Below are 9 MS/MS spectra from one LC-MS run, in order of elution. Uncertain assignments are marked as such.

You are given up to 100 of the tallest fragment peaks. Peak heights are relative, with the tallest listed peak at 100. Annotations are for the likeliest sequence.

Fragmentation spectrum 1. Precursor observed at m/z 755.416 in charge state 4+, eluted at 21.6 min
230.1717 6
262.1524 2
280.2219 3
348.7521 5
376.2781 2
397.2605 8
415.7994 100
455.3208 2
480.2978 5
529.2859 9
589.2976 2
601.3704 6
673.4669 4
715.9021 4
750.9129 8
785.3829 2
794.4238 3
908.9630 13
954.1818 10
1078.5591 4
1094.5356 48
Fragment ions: no assignments
Suggested sequence: none found

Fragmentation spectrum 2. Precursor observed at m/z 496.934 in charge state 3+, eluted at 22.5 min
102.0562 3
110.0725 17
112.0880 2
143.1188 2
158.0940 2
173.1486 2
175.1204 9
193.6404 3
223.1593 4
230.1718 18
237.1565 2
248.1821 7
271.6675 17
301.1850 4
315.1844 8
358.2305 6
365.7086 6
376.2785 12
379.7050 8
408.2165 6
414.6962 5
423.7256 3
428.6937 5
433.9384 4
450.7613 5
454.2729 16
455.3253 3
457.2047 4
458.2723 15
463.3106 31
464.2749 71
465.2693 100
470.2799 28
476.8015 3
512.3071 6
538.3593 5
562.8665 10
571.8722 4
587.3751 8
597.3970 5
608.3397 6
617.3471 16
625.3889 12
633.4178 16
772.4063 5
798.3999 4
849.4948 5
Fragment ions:
- y1 +K(+229.16), 376.2785
- y2 +S, 463.3106
- y4 +GL, 633.4178
- y6 +SE, 849.4948
- b1^2 +(+229.16)-R, 193.6404
- b2^2 +S, 237.1565
- b5^2 +S(+79.97)SE, 428.6937
- b6^2 +G, 457.2047
- b3-H3PO4^2, 271.6675
- b4-H3PO4^2, 315.1844
- b5-H3PO4^2, 379.7050
- b6-H3PO4^2, 408.2165
- prec-H3PO4^3, 464.2749
- immonium E, 102.0562
- immonium R-NH3, 112.0880
- whole tag, 230.1718
Suggested sequence: (+229.16)-RSS(+79.97)SEGLSK(+229.16), 0.85; (+229.16)-RS(+79.97)SSEGLSK(+229.16), 0.10
The peaks do not settle the modification site.
Modified residues: a TMT 6/10/11-plex tag on the N-terminus, phosphorylation on S3 and a TMT 6/10/11-plex tag on K9; Matched intensity: 40%; From protein: Leucine zipper protein 1 (LUZP1, Q86V48); Taxon: Homo sapiens

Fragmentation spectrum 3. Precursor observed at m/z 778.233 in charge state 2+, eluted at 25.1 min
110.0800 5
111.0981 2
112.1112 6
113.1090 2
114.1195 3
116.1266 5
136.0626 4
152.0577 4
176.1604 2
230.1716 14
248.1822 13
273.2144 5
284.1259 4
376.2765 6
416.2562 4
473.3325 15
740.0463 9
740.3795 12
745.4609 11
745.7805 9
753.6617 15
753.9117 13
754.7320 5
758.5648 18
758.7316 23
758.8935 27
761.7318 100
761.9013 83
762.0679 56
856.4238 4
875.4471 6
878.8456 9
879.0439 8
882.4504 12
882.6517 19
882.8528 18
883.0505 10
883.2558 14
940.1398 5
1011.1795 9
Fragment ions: no assignments
Suggested sequence: not identified

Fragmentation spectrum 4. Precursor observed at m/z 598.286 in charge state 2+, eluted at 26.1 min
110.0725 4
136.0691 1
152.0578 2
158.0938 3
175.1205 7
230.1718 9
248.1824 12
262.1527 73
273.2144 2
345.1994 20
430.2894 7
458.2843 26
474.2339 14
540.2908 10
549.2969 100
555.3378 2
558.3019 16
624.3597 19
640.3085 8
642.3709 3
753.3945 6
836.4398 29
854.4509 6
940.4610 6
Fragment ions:
- y1 +R, 175.1205
- y2 +S, 262.1527
- y4 +PD, 474.2339
- b1 +(+229.16)-D, 345.1994
- b2 +L, 458.2843
- b3 +P, 555.3378
- y1-NH3, 158.0938
- y6-H3PO4, 640.3085
- y7-H3PO4, 753.3945
- b4-H3PO4, 624.3597
- b6-H3PO4, 836.4398
- a2, 430.2894
- prec-H3PO4^2, 549.2969
- whole tag, 230.1718
Suggested sequence: (+229.16)-DLPS(+79.97)PDSR, 0.95
Modified residues: a TMT 6/10/11-plex tag on the N-terminus and phosphorylation on S4; Matched intensity: 84%; From protein: Transcription factor 20 (TCF20, Q9UGU0); Taxon: Homo sapiens

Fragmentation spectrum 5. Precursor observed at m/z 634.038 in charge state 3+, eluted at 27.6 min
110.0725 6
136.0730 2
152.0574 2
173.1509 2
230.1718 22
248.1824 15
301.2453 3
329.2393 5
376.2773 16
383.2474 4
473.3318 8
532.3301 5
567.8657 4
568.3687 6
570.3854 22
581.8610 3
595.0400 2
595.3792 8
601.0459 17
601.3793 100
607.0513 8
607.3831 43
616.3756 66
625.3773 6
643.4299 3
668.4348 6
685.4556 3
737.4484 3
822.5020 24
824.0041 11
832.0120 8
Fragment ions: no assignments
Suggested sequence: unidentified

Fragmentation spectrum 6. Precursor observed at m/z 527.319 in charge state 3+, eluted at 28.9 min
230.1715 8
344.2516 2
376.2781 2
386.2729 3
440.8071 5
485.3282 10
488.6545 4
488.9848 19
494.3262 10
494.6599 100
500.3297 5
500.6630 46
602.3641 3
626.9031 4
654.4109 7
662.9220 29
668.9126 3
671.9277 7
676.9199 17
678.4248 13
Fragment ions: no assignments
Suggested sequence: unknown

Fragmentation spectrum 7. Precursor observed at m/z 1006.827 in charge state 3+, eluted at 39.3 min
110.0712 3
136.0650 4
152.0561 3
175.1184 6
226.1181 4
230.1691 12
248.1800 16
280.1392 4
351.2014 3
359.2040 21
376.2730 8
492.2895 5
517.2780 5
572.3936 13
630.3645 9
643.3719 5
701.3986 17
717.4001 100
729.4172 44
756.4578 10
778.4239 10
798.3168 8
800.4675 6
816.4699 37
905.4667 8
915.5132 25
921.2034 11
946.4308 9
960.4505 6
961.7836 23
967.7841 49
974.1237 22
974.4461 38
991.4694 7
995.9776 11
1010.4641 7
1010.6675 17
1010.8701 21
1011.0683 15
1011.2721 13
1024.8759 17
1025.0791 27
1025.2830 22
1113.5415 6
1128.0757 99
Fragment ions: no assignments
Suggested sequence: unidentified

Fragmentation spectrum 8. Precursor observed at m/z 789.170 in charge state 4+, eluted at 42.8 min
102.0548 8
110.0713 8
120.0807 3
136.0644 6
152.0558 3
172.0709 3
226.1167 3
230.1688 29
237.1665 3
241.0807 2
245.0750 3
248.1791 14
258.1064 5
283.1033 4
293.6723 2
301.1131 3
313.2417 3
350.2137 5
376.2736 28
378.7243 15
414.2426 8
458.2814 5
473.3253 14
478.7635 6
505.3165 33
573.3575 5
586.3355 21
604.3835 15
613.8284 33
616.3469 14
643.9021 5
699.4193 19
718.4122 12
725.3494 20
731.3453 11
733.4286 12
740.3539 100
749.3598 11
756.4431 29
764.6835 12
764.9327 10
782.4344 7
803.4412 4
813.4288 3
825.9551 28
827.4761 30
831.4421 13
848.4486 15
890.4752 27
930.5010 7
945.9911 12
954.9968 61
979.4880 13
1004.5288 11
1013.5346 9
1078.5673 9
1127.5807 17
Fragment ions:
- y1 +K(+229.16), 376.2736
- y2 +P, 473.3253
- y2^2, 237.1665
- b3 +(+229.16)-NEL, 586.3355
- b4 +L, 699.4193
- b5 +Q, 827.4761
- prec-H3PO4^4, 764.6835
- immonium E, 102.0548
- immonium F, 120.0807
- whole tag, 230.1688
- prec-H3PO4^4 13C, 764.9327
Suggested sequence: (+229.16)-NELLQK(+229.16)YK(+229.16)S(+79.97)LC(+57.02)M(+15.99)FEIPK(+229.16), 0.45; (+229.16)-NELLQK(+229.16)Y(+79.97)K(+229.16)SLC(+57.02)M(+15.99)FEIPK(+229.16), 0.10
The peaks do not settle the modification site.

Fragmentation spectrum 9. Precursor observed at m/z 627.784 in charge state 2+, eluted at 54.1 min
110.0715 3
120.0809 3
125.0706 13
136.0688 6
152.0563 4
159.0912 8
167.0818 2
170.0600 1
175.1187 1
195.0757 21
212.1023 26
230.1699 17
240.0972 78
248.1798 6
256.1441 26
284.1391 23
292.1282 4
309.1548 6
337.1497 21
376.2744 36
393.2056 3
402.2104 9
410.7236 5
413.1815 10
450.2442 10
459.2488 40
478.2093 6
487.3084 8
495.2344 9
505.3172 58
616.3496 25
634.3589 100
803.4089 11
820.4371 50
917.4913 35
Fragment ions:
- y1 +K(+229.16), 376.2744
- y2 +E, 505.3172
- y3 +E, 634.3589
- y4 +W, 820.4371
- y4^2, 410.7236
- y5 +P, 917.4913
- y5^2, 459.2488
- y2-H2O, 487.3084
- y3-H2O, 616.3496
- y4-NH3, 803.4089
- y4-NH3^2, 402.2104
- y5-H2O^2, 450.2442
- b2-H3PO4, 240.0972
- b3-H3PO4, 337.1497
- NP internal, 212.1023
- PW-CO internal, 256.1441
- PW internal, 284.1391
- PWE internal, 413.1815
- immonium W, 159.0912
- whole tag, 230.1699
Suggested sequence: (+42.01)-T(+79.97)NPWEEK(+229.16), 0.90
Modified residues: acetylation on the N-terminus, phosphorylation on T1 and a TMT 6/10/11-plex tag on K7; Matched intensity: 87%; From protein: Ankyrin repeat domain-containing protein 50 (ANKRD50, Q9ULJ7); Taxon: Homo sapiens

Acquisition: Sample: Homo sapiens. The study compares two structurally related multi-kinase inhibitors, foretinib and cabozantinib, in lung cancer cells to explain their different anticancer activity. This dataset holds IMAC phosphoproteomics of H1155 cells treated with either drug or DMSO in duplicate, with all six samples combined in one TMT 6-plex pool and split into fractions. Sample conditions: strain: NCI-H1155; material: cells; health: lung cancer cell line; dose: 1 µM; time: 3 h; extract: IMAC phosphopeptide enrichment; tmt channels: DMSO vehicle, foretinib, cabozantinib (duplicates each). Digested with trypsin. Analysis was carried out on Q Exactive.